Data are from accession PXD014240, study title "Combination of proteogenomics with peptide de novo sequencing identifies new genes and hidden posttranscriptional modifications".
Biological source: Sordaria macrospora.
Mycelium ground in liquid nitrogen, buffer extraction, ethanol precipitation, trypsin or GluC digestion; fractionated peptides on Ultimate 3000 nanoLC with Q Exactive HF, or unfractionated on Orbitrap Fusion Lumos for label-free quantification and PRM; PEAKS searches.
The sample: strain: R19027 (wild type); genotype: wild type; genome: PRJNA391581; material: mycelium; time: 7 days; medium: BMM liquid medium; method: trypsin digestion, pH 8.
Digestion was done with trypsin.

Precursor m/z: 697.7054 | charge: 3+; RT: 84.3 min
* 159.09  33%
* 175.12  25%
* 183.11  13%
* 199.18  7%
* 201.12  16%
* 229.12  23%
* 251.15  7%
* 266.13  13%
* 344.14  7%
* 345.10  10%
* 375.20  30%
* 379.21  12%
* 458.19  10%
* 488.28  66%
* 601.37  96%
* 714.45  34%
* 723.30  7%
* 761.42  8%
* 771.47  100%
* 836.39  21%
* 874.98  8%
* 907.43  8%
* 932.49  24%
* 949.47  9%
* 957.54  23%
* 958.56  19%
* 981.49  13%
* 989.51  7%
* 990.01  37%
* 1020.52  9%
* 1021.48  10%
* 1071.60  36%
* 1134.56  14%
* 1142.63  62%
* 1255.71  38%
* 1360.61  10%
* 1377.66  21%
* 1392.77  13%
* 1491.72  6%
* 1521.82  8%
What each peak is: 159.09 [W immonium], 175.12 [y1], 201.12 [a2], 229.12 [b2], 251.15 [int HL], 266.13 [int GAH], 344.14 [b3], 345.10 [int DDN], 375.20 [y3], 379.21 [int LGAH], 458.19 [b4], 488.28 [y4], 601.37 [y5], 714.45 [y6], 771.47 [y7], 836.39 [b8], 949.47 [b9], 957.54 [y8], 989.51 [y18^2], 1020.52 [b10], 1071.60 [y9], 1134.56 [b11], 1142.63 [y10], 1255.71 [y11], 1377.66 [b13], 1392.77 [y12]
ID: IDDNLGAHLANWGIILAER 0.99
Modified residues: none
Calculated mass: 2090.0909 Da
Precursor error: +1.7 ppm
Share of listed intensity explained: 81%
Backbone bonds with an ion: 15 of 18
Protein match: Ubiquitin carboxyl-terminal hydrolase (SMACR_09023, A0A8S8ZXH7)
Neutral mass: 2090.094 Da